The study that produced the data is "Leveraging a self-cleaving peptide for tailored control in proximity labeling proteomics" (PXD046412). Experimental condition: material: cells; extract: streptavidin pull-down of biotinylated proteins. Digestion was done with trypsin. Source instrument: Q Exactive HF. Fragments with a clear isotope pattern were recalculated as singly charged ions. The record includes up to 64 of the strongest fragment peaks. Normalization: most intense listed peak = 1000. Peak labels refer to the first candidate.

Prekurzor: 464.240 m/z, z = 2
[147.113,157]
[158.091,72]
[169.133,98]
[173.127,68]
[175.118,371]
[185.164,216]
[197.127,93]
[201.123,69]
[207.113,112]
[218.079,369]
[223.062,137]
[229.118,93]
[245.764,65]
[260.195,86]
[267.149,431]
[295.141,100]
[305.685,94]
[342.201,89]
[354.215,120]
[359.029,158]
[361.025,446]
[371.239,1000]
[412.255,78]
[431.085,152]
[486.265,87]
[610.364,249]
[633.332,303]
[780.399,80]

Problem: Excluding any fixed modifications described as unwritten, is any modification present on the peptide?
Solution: No modification to report.

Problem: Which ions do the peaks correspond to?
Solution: {"y3": 371.239, "a2": 267.149, "y1": 175.118, "y5": 633.332, "y3-NH3": 354.215, "b2": 295.141, "int. PV-CO": 169.133, "int. PV": 197.127, "y4": 486.265, "y6": 780.399, "y1-NH3": 158.091}

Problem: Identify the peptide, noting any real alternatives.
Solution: FFFDPVR
Match confidence: firm

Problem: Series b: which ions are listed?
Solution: b2.

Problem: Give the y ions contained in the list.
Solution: y1, y3, y4, y5 and y6.

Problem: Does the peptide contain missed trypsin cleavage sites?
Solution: No missed cleavages.

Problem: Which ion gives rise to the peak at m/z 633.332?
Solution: The m/z 633.332 peak is y5, meaning the last 5 residues (FDPVR), charge 1+.